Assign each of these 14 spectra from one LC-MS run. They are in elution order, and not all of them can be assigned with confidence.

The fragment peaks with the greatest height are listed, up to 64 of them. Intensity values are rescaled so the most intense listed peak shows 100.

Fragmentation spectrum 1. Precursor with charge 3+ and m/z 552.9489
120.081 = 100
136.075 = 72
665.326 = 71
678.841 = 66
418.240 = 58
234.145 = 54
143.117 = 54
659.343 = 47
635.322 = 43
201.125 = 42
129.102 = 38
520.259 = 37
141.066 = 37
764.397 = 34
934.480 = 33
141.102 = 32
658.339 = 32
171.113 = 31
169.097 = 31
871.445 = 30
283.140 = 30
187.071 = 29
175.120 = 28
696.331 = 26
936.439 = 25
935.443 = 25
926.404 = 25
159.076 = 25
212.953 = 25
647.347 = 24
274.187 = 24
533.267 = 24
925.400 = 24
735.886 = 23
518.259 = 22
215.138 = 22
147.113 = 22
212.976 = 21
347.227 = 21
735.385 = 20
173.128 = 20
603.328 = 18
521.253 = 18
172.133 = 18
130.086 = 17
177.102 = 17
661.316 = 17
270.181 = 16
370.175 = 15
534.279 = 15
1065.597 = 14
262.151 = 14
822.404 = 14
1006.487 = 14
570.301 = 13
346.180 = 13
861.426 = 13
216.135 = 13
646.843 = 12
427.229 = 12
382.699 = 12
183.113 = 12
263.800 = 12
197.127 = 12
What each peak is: 147.113: y1 +K | 234.145: y2 +S | 347.227: y3 +I | 1065.597: y10 | 635.322: y12^2 +GM(+15.99) | 678.841: y13^2 +S | 735.385: y14^2 +L | 187.071: b2 +AD | 129.102: y1-H2O | 130.086: y1-NH3 | 216.135: y2-H2O | 603.328: y12-CH4SO^2 | 646.843: y13-CH4SO^2 | 159.076: a2 | 120.081: imm F | 647.347: y13-CH4SO^2 13C | 735.886: y14^2 13C
Candidate sequences:
#1 ADLSGM(+15.99)SGAKDLFISK at M+1 | 0.90
Mods: oxidation on M6
Elemental formula: C71H118N18O25S
Explained intensity: 30%
Bond coverage: 7 of 15

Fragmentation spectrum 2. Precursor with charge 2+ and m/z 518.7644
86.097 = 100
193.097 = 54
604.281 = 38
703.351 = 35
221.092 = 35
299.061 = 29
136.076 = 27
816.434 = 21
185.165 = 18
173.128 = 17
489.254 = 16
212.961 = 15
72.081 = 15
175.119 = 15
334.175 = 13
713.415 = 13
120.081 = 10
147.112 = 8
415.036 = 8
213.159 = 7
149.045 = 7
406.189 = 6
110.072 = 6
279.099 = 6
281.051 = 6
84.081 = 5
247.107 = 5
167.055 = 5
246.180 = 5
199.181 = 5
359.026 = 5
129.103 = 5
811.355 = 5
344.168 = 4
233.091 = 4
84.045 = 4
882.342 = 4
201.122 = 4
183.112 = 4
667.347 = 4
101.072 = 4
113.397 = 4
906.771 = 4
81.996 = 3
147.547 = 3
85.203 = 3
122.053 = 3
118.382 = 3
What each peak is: 175.119: y1 +R | 489.254: y3 +QW | 604.281: y4 +D | 703.351: y5 +V | 816.434: y6 +L | 221.092: b2 +GY | 334.175: b3 +L | 344.168: y2-NH3 | 193.097: a2 | 185.165: internal LV-CO | 213.159: internal LV | 72.081: imm V | 84.045: imm Q-NH3 | 86.097: imm L/I | 101.072: imm Q | 136.076: imm Y
Candidate sequences:
#1 GYLVDQWR | 0.99
Mods: none
Elemental formula: C48H69N13O13
Explained intensity: 65%
Bond coverage: 5 of 7

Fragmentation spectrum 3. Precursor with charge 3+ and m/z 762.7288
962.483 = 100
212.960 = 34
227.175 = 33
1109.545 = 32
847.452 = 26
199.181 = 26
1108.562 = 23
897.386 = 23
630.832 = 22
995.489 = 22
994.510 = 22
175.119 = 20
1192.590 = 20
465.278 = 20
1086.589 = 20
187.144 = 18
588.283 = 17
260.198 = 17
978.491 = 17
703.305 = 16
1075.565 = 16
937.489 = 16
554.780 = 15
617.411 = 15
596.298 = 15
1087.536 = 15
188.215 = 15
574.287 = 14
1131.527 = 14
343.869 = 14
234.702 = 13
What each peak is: 574.287: y5 | 962.483: y8 +FQI | 937.489: y16^2 | 1087.536: b10 | 847.452: b15-H2O^2
Candidate sequences:
#1 GEQPIFSTRAHVFQIDPNTK at M+1 | 0.50
#2 LGQNGLDNGFAM(+15.99)FHKVRIPR | 0.10
#3 other | 0.40
More than one sequence is compatible with the scan.

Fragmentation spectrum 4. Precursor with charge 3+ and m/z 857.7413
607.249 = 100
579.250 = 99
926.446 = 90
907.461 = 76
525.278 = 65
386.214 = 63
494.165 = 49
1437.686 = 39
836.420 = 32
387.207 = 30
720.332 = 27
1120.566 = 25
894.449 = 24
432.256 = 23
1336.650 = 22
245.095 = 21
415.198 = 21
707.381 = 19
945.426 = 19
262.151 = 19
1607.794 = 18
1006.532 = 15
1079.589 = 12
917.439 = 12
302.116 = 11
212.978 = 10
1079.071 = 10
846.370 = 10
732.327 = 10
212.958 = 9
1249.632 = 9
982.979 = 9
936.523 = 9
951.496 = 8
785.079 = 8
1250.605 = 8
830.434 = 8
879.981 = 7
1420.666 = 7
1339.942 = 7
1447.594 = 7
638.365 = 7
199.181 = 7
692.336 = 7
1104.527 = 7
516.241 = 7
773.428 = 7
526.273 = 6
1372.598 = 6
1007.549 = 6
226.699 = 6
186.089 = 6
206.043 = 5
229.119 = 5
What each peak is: 262.151: y2 +SR | 432.256: y4 +GI | 707.381: y6 +QF | 836.420: y7 +E | 907.461: y8 +A | 1006.532: y9 +V | 1120.566: y10 +N | 1249.632: y11 +E | 1336.650: y12 +S | 1437.686: y13 +T | 1607.794: y15 +GI | 926.446: y17^2 +PM(+15.99) | 982.979: y18^2 +I | 1250.605: y22^2 | 494.165: b4 | 607.249: b5 +L | 720.332: b6 +I | 1420.666: y13-NH3 | 894.449: y17-CH4SO^2 | 917.439: y17-H2O^2 | 579.250: a5 | 692.336: a6 | 245.095: internal PM(+15.99) | 302.116: internal PM(+15.99)G | 415.198: internal IPM(+15.99)G
Candidate sequences:
#1 ARDC(+47.98)LIPM(+15.99)GITSENVAEQFGISR | 0.85
#2 other | 0.15
Mods: trioxidation on C4 and oxidation on M8
Elemental formula: C106H175N31O39S2
Explained intensity: 68%
Bond coverage: 15 of 22

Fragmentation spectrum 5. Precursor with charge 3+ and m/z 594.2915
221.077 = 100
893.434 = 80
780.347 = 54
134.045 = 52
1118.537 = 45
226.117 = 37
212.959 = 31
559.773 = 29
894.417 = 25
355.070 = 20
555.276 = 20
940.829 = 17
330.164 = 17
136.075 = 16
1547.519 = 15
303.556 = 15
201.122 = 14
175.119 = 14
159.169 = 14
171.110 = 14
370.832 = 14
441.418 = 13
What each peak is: 134.045: y1 +D | 221.077: y2 +S | 171.110: b2 +AV | 780.347: b7 | 893.434: b8 +L | 1118.537: b11 +PGA | 559.773: b11^2 | 201.122: internal LS | 226.117: internal PGA | 330.164: internal LSE | 555.276: internal PGALSE
Candidate sequences:
#1 AVEHLDDLPGALSELSD | 0.90
Mods: none
Elemental formula: C76H121N19O30
Explained intensity: 70%
Bond coverage: 6 of 16

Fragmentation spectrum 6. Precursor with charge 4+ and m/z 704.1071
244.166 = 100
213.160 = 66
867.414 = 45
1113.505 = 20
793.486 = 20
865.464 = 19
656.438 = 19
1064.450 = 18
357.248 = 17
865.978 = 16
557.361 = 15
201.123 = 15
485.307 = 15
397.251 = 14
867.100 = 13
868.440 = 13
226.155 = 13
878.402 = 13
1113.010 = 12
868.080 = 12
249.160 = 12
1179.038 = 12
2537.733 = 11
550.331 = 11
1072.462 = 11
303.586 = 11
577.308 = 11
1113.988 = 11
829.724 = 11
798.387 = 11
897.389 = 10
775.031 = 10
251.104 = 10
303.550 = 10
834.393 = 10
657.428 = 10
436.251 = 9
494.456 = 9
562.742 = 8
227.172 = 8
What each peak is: 244.166: y2 +PK | 357.248: y3 +L | 557.361: y5 +TV | 656.438: y6 +V | 793.486: y7 +H | 397.251: y7^2 | 775.031: y20^3 | 867.100: y22^3 +LY | 213.160: b2 +IV | 226.155: y2-H2O | 201.123: internal SI | 251.104: internal YS
Candidate sequences:
#1 IVLYNSHNYGDYTDYSIHVTVLPK at M+2 | 0.85
#2 other | 0.15
Mods: none
Elemental formula: C130H191N31O39
Explained intensity: 46%
Bond coverage: 7 of 23

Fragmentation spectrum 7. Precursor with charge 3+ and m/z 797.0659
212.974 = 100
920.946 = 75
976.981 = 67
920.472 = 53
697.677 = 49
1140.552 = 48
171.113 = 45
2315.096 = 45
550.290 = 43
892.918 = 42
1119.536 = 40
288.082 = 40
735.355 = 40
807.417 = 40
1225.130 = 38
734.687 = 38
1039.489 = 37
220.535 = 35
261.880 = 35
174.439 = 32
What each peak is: 807.417: y7 | 976.981: y18^2 | 171.113: b2 +AV | 550.290: b5 +EHL | 1140.552: b11 | 735.355: b14^2 +LSE | 892.918: b17^2 +LSD | 1119.536: y10-NH3
Candidate sequences:
#1 AVEHLDDLPGALSELSDLHAHK + a sodium ion in place of a proton (+21.982 Da) (site open) | 0.40
#2 other | 0.60

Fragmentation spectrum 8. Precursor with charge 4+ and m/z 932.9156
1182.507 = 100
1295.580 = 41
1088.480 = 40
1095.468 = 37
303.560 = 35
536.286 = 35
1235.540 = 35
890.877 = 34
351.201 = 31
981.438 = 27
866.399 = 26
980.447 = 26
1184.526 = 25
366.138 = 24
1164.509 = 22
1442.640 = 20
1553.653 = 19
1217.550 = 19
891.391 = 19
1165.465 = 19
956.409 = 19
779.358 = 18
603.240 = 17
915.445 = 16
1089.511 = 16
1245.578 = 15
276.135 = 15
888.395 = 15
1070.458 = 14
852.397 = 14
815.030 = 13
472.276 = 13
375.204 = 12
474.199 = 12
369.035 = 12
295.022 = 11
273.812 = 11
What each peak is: 351.201: y3 +GFK | 536.286: y5 +GQ | 779.358: y7 +NE | 866.399: y8 +S | 980.447: y9 +N | 1095.468: y10 +D | 1182.507: y11 +S | 1295.580: y12 +I | 1442.640: y13 +F | 603.240: b5 | 1088.480: b10 | 1235.540: b11 +F | 890.877: b16^2 | 956.409: b17^2 +M | 1164.509: y11-H2O | 1165.465: y11-NH3 | 1070.458: b10-H2O | 1217.550: b11-H2O | 276.135: internal QF | 375.204: internal FVQ
Candidate sequences:
#1 FC(+71.04)GSHPSSTLFTSDNQMFVQFISDNSNEGQGFK at M+1 | 0.90
Mods: propionamide on C2
Elemental formula: C162H235N43O55S2
Explained intensity: 66%
Bond coverage: 14 of 32

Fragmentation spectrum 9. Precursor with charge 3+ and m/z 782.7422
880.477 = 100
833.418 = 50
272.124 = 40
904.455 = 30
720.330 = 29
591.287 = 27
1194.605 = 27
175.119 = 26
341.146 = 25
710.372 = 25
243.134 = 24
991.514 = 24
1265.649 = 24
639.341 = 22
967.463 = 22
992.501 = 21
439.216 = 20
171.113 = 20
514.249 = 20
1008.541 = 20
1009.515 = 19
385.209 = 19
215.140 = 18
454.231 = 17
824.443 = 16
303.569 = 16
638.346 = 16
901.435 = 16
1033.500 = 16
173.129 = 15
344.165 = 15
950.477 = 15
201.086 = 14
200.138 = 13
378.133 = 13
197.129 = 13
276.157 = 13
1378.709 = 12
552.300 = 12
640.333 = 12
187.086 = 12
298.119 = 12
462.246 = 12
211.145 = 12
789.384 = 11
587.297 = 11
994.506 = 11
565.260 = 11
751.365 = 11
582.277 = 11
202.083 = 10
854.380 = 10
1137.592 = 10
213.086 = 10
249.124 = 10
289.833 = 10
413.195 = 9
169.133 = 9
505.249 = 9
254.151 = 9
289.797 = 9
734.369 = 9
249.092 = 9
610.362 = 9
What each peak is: 276.157: y2 +EK | 439.216: y3 +Y | 552.300: y4 +L | 639.341: y5 +S | 710.372: y6 +A | 880.477: y8 +GL | 1008.541: y9 +Q | 1194.605: y10 +W | 1265.649: y11 +A | 1378.709: y12 +L | 1137.592: y20^2 | 272.124: b3 +AAE | 385.209: b4 +L | 514.249: b5 +E | 854.380: b8 +PDQ | 967.463: b9 +L | 991.514: y9-NH3 | 341.146: internal PDQ | 454.231: internal PDQL | 638.346: internal PDQLLA
Candidate sequences:
#1 AAELEPDQLLAWQGLASLYEK at M+1 | 0.99
Mods: none
Elemental formula: C107H165N25O34
Explained intensity: 42%
Bond coverage: 15 of 20

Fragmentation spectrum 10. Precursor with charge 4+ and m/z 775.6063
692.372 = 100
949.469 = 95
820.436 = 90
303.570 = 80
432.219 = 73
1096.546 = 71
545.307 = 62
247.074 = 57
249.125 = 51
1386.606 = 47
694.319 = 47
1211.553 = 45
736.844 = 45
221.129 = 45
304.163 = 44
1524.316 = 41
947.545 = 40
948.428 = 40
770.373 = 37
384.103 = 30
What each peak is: 304.163: y2 +ER | 432.219: y3 +Q | 545.307: y4 +L | 692.372: y5 +F | 820.436: y6 +Q | 949.469: y7 +E | 1096.546: y8 +F | 249.125: b2 +FT | 1386.606: b12 | 221.129: a2 | 247.074: internal MD
Candidate sequences:
#1 FTLDC(+71.04)THPVEDGIMDAANFEQFLQER at M+2 | 0.80
#2 FTLDC(+71.04)THPVEDGIMDAAN(+0.98)FEQFLQER at M+1 | 0.05
Either deamidation, or the instrument picked a heavier isotope.

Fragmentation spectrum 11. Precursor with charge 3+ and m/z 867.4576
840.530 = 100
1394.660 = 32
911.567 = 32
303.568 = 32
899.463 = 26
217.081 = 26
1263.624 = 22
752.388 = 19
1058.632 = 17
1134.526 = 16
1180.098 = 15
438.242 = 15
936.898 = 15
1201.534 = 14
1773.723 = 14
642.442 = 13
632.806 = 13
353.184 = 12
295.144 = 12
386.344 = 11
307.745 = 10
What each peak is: 840.530: y8 | 911.567: y9 +A | 1058.632: y10 +F | 1263.624: b12 | 1394.660: b13 +M | 295.144: internal FF
Candidate sequences:
#1 TLLVTAHPDDEAMFFAPTILGLAR at M+1 | 0.90
Mods: none
Elemental formula: C119H187N29O34S
Explained intensity: 46%
Bond coverage: 5 of 23

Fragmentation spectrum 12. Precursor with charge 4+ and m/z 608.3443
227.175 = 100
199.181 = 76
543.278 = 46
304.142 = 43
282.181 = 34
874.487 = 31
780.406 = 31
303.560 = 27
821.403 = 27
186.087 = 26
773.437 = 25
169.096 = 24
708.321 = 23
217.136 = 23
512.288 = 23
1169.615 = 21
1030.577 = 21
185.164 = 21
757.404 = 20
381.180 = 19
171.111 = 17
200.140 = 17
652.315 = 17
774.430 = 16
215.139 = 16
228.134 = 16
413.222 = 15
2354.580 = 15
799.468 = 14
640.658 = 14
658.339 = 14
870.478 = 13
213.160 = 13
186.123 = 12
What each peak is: 381.180: y3 +M(+15.99)SK | 304.142: y5^2 +PE | 708.321: y6 +T | 821.403: y7 +L | 227.175: b2 +IL | 543.278: y5-CH4SO | 757.404: y7-CH4SO | 780.406: y14-H2O^2 | 199.181: a2 | 282.181: internal IPA | 413.222: internal PALM | 512.288: internal PALMV
Candidate sequences:
#1 ILIPALMVTAEKDLVLTPEM(+15.99)SK at M+2 | 0.60
#2 other | 0.40

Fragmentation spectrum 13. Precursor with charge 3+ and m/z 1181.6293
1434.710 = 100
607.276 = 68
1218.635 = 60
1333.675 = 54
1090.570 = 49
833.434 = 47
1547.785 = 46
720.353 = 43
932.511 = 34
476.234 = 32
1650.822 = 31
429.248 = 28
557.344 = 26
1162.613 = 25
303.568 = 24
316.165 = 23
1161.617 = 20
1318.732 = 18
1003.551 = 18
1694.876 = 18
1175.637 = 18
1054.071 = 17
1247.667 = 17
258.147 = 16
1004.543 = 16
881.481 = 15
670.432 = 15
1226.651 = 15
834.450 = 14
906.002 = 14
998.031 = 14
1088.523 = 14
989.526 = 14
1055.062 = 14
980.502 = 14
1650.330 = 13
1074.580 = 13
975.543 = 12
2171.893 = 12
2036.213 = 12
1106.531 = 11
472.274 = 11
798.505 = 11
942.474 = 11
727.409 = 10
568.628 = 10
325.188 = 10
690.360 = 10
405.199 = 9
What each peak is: 405.199: y3 +EEK | 476.234: y4 +A | 607.276: y5 +M | 720.353: y6 +I | 833.434: y7 +L | 932.511: y8 +V | 1003.551: y9 +A | 1090.570: y10 +S | 1161.617: y11 +A | 1218.635: y12 +G | 1333.675: y13 +D | 1434.710: y14 +T | 1547.785: y15 +L | 1694.876: y16 +F | 1650.330: y32^2 | 557.344: b5 | 670.432: b6 +I | 1054.071: b20^2 | 258.147: y2-H2O | 316.165: internal PAF | 429.248: internal PAFI | 1162.613: y11 13C | 1650.822: y32^2 13C
Candidate sequences:
#1 LKPAFIKPYGTVTAANSSFLTDGASAVLIMAEEK at M+2 | 0.55
#2 LKPAFIKPYGTVTAAN(+0.98)SSFLTDGASAVLIMAEEK at M+1 | 0.45
Either deamidation, or the instrument picked a heavier isotope.

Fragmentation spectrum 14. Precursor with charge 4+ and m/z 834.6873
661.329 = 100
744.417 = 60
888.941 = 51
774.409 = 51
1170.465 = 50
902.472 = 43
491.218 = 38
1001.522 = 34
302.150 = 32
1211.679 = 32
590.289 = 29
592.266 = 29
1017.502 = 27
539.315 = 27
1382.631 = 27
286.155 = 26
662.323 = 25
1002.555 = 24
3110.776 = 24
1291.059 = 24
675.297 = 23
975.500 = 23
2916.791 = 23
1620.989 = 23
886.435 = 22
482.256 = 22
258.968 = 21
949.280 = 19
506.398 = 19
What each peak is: 491.218: y4 | 590.289: y5 +V | 661.329: y6 +A | 774.409: y7 +I | 902.472: y8 +Q | 1001.522: y9 +V | 1211.679: y11 +PI | 744.417: b7 | 539.315: internal PSLLQ
Candidate sequences:
#1 SPLSFLVPSLLQFTFSEDDPIVQIAVDNSR at M+1 | 0.90
Mods: none
Elemental formula: C152H236N36O48
Explained intensity: 44%
Bond coverage: 8 of 29

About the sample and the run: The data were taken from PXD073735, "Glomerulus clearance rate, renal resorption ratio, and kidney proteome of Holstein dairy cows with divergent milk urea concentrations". Taxon: Bos taurus. Recorded for this sample: strain: German Holstein; material: kidney cortex and medulla; medium: total mixed ration, 15% crude protein. Protein cleavage by trypsin. The instrument used was Q Exactive HF.